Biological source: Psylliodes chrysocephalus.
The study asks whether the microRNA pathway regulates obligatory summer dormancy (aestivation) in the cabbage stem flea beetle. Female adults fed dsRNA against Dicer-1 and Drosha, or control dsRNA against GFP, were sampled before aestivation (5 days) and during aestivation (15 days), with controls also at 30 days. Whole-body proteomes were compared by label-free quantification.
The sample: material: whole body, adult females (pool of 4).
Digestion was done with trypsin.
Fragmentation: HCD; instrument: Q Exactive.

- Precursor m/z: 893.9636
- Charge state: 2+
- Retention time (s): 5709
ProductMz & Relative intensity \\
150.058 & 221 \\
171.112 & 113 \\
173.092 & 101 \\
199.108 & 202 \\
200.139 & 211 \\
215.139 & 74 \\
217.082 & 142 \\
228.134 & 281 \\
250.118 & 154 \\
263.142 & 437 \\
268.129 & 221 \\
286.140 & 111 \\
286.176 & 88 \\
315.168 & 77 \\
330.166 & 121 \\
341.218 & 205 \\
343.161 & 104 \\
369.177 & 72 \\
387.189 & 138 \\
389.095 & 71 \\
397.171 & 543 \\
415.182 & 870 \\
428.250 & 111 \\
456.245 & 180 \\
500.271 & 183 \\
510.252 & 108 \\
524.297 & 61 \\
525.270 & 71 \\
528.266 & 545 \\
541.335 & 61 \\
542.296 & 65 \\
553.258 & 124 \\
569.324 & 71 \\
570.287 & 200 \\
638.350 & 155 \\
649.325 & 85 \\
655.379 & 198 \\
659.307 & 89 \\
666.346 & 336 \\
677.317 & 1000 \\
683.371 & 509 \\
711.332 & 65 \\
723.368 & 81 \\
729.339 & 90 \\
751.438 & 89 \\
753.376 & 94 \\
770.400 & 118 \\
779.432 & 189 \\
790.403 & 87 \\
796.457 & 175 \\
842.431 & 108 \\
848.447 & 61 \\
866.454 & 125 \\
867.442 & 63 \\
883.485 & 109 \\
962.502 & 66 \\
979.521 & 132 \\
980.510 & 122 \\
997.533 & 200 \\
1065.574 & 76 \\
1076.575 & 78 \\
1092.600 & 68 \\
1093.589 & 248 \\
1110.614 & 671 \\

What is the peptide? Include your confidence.
NLLDNILSNIPTSEIM (99%)

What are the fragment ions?
150.058 is y1; 171.112 is internal-PT-28; 199.108 is internal-PT; 200.139 is a2; 217.082 is internal-SE; 228.134 is b2; 263.142 is y2; 268.129 is internal-PTS-18; 286.140 is internal-PTS; 315.168 is internal-LSN; 330.166 is internal-SEI; 341.218 is b3; 343.161 is internal-LDN; 415.182 is internal-PTSE; 428.250 is a4; 456.245 is b4; 528.266 is internal-PTSEI; 542.296 is a5; 553.258 is b5-17; 570.287 is b5; 655.379 is a6; 659.307 is y6-18; 666.346 is b6-17; 677.317 is y6; 683.371 is b6; 779.432 is b7-17; 790.403 is y7; 796.457 is b7; 866.454 is b8-17; 883.485 is b8; 979.521 is b9-18; 980.510 is b9-17; 997.533 is b9; 1092.600 is b10-18; 1093.589 is b10-17; 1110.614 is b10

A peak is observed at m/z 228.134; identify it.
m/z 228.134 is assigned as b2, that is, the first 2 residues (NL), charge 1+.